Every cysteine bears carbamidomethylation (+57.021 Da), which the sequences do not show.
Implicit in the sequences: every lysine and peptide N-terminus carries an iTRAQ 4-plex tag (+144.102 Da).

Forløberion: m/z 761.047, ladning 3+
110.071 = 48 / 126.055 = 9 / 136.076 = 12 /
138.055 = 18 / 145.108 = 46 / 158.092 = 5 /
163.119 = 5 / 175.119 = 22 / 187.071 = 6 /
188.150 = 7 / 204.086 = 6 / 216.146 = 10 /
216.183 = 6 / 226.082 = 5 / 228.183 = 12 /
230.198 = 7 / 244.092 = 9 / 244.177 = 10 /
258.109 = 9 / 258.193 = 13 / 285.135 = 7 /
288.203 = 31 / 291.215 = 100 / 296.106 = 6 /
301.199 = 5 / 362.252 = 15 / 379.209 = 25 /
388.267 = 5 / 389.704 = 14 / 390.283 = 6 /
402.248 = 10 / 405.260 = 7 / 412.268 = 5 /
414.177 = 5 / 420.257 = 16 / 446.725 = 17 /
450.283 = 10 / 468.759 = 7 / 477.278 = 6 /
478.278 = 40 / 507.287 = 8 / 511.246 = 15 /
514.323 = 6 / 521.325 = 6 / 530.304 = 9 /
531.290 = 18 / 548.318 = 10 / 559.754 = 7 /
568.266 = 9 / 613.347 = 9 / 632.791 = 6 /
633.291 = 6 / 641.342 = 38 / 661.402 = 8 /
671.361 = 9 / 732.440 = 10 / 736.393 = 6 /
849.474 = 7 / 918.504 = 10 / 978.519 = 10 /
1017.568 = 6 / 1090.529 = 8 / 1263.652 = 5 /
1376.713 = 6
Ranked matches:
#1 AYVYHNENEVGEAIQEK [confident, 99%]
Mods: only the fixed ones; Calculated mass: 2280.1266 Da; Matched intensity: 65%; Protein: Aldo-keto reductase family 1 member B7 (Akr1b7, P21300); Position in protein: 46-62; Observed mass: 2280.119 Da; Order not shown by the fragments: G11-E12
Marked peaks:
ion	m/z
y1+	291.215
Imm-H	110.071
intact tag	145.108
b3+	478.278
b4+	641.342
b2+	379.209
y3-NH3+	531.290
b6++	446.725
y2+	420.257
b7++	511.246
b5++	389.704
Imm-Y	136.076
y3+	548.318
y5+	732.440
a3+	450.283
y2-H2O+	402.248
y7+	918.504
b1+	216.146
b8++	568.266
internal QE	258.109
y3-H2O+	530.304
internal NE	244.092
a4+	613.347
y4+	661.402
a1+	188.150
b8-NH3++	559.754
b9++ isotope	633.291
internal GE	187.071
y8+	1017.568
b9++	632.791
internal NE-H2O	226.082

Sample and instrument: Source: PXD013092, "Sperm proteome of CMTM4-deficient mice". Sample: Mus musculus. The sample: material: sperm; itraq mix: Cmtm4 knockout and wild type. Digestion of the proteins employed trypsin. Which instrument? Q Exactive.